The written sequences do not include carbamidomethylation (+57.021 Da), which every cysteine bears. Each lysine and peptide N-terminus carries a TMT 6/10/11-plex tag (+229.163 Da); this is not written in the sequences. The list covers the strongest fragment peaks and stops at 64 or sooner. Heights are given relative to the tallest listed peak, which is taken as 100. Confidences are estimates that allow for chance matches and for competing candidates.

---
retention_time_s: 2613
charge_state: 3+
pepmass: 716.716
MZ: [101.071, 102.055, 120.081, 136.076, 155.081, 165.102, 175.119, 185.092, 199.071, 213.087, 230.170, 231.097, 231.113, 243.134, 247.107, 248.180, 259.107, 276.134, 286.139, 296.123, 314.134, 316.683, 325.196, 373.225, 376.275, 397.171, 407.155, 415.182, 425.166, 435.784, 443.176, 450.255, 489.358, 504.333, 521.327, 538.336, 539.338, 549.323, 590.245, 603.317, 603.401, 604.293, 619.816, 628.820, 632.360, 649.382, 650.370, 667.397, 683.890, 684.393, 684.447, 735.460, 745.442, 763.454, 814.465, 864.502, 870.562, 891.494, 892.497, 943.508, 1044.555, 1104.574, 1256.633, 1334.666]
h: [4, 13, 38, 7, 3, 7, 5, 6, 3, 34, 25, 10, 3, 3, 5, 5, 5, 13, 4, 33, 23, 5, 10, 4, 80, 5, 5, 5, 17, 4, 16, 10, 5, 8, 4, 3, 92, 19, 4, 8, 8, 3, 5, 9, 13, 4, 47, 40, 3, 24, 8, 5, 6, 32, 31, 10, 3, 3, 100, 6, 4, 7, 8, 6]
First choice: GYVTLEPDTEFQYK - 99%
Mods: only the fixed ones; Theoretical neutral mass: 2147.1192 Da; Matched intensity: 82%; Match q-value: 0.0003; Measured neutral mass: 2147.126 Da; Termini: one end was not made by the enzyme; Stretches of unproven order: G1-Y2, P7-D8
Annotated peaks: 101.071 -> immonium Q; 102.055 -> immonium E; 120.081 -> immonium F; 136.076 -> immonium Y; 185.092 -> internal PD-CO; 213.087 -> internal PD; 230.170 -> whole tag; 231.097 -> internal TE; 243.134 -> internal LE; 276.134 -> internal FQ; 296.123 -> internal PDT-H2O; 314.134 -> internal PDT; 376.275 -> y1; 443.176 -> internal EPDT; 450.255 -> b2; 521.327 -> a3; 539.338 -> y2; 549.323 -> b3; 590.245 -> internal PDTEF; 619.816 -> y8-H2O²⁺; 628.820 -> y8²⁺; 632.360 -> b4-H2O; 649.382 -> y3-H2O; 650.370 -> b4; 667.397 -> y3; 735.460 -> a5; 745.442 -> b5-H2O; 763.454 -> b5; 814.465 -> y4; 864.502 -> a6; 892.497 -> b6; 943.508 -> y5; 1044.555 -> y6; 1104.574 -> b8; 1256.633 -> y8; 1334.666 -> b10

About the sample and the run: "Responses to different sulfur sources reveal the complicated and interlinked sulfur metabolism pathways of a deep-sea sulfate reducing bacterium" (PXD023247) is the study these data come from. Derived from Oceanidesulfovibrio marinus. Sample conditions: run type: fraction series; strain: CS1; material: cells. Proteolysis was carried out with trypsin. Spectra were acquired by HCD fragmentation; the instrument was Q Exactive Plus.